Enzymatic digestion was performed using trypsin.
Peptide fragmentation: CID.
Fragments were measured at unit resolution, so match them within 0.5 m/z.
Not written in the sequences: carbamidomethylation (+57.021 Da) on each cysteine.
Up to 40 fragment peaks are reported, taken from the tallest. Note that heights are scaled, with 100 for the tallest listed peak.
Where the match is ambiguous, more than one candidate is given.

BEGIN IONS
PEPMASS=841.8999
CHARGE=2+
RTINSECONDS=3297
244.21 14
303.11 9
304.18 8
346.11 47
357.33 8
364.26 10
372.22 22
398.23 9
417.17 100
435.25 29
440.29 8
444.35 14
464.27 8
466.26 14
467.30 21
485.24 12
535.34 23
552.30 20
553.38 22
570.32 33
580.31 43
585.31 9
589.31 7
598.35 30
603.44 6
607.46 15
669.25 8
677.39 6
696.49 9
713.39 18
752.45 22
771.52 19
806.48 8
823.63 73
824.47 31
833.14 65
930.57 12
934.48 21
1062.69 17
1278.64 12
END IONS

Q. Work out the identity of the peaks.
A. 585.31 y5, 771.52 y7, 934.48 y8, 1062.69 y9, 589.31 y10++, 1278.64 y11, 603.44 b5-H2O, 696.49 y12++ or y6-H2O, 833.14 prec-H2O++

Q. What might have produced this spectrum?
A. QYITDKYGESYTSK
Est. probability: 99%
Other candidates: none found